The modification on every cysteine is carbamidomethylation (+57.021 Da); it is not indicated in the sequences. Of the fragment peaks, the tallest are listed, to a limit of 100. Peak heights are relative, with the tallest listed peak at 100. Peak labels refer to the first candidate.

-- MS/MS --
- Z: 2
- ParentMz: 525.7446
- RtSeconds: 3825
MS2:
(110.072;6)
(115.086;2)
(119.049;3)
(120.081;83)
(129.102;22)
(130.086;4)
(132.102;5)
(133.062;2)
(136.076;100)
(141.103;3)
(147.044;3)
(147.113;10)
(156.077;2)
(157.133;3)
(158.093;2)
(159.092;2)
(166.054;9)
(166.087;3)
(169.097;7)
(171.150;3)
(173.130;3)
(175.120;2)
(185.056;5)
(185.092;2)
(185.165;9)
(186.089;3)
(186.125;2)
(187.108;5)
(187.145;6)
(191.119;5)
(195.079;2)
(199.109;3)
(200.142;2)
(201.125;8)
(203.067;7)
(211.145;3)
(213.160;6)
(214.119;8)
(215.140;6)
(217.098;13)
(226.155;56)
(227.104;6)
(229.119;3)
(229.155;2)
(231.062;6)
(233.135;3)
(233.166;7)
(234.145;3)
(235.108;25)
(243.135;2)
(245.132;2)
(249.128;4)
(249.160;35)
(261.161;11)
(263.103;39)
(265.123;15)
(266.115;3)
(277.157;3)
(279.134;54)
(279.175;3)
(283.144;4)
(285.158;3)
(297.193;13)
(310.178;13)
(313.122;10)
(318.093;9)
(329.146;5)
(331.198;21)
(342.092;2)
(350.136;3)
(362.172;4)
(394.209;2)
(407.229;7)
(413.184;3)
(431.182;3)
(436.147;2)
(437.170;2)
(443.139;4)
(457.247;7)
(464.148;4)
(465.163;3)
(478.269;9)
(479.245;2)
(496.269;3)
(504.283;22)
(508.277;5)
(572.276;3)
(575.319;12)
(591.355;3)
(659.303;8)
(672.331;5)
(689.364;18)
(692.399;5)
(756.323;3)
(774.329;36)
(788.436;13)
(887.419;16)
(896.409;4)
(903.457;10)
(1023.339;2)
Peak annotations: 147.113 y1, 310.178 y2, 457.247 y3, 572.276 y4, 659.303 y5, 774.329 y6, 887.419 y7, 277.157 b2, 129.102 y1-H2O, 130.086 y1-NH3, 756.323 y6-H2O, 249.160 a2, 318.093 int. DSD, 350.136 int. SDF, 431.182 int. LDSD, 465.163 int. DSDF, 120.081 Imm-F, 136.076 Imm-Y
Proposed peptides:
1) YLDSDFYK - 98%
Mods: none | Calculated monoisotopic mass: 1049.4706 Da | Mass error: +3.9 ppm | Backbone bonds with an ion: 7 of 7 | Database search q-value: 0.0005 | Source protein: Ribokinase (rbks, Q6IQD5) | Location: 173-180 | Species: Danio rerio | Residues whose order the peaks leave open: none

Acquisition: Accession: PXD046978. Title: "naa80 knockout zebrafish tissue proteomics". Material from Danio rerio was analysed. Sample details: material: gut; genotype: wild type. The proteins were cleaved with trypsin. Note that the data were acquired on Orbitrap Exploris 480 with HCD fragmentation.